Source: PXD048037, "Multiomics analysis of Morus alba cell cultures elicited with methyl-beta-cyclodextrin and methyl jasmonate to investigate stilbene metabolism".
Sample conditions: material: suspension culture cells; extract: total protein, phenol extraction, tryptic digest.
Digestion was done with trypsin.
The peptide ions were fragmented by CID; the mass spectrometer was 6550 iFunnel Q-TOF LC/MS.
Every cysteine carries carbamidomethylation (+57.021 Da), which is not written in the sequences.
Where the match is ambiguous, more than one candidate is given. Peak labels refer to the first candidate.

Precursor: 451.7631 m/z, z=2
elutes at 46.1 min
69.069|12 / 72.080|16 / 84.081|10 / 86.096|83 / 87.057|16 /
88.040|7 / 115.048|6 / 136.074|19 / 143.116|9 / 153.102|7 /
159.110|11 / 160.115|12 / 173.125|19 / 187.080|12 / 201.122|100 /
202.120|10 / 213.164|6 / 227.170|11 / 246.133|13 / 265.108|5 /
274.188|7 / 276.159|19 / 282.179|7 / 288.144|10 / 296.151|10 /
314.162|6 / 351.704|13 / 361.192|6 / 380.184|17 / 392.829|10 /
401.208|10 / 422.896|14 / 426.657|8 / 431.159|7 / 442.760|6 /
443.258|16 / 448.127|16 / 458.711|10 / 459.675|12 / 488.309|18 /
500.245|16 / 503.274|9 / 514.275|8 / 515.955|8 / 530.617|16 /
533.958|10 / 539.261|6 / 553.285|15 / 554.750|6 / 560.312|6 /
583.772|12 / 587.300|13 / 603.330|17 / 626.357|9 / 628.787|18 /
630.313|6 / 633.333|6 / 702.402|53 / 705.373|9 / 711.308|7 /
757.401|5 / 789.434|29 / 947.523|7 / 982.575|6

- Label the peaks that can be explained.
  276.159 [y2 +EK], 488.309 [y4 +VL], 603.330 [y5 +D], 702.402 [y6 +V], 351.704 [y6(2+)], 789.434 [y7 +S], 201.122 [b2 +LS], 282.179 [b3-H2O], 173.125 [a2], 442.760 [prec-H2O(2+)], 443.258 [prec-NH3(2+)], 72.080 [Imm-V], 84.081 [Imm-K-NH3], 86.096 [Imm-L/I], 88.040 [Imm-D]

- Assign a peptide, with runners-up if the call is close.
  LSVDVLEK [0.99]

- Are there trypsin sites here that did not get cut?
  No, none.

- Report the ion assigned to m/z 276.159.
  m/z 276.159 corresponds to y2, i.e. the last 2 residues (EK), charge 1+.

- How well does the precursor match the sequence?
  With a calculated m/z of 451.7633, the error comes to -0.4 ppm.